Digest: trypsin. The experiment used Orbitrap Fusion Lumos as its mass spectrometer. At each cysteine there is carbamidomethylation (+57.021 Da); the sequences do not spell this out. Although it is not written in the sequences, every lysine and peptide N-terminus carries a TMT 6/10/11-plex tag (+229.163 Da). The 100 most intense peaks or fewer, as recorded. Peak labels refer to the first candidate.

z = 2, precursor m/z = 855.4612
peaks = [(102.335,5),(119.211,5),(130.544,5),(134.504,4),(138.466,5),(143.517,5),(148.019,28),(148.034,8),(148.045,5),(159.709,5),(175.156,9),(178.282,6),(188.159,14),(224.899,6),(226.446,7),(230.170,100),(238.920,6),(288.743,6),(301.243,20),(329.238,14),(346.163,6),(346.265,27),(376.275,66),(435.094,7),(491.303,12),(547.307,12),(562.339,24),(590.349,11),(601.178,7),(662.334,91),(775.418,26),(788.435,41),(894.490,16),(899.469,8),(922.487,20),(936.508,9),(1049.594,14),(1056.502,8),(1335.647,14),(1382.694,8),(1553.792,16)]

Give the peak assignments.
* 376.275 = y1
* 491.303 = y2
* 562.339 = y3
* 788.435 = y5
* 329.238 = b1
* 547.307 = b2
* 662.334 = b3
* 775.418 = b4
* 922.487 = b5
* 301.243 = a1
* 894.490 = a5
* 230.170 = whole tag

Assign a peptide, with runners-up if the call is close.
VW(+31.99)DLFPEADK (high)

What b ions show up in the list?
b1, b2, b3, b4 and b5.

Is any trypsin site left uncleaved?
No missed cleavages.

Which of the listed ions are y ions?
y1, y2, y3 and y5.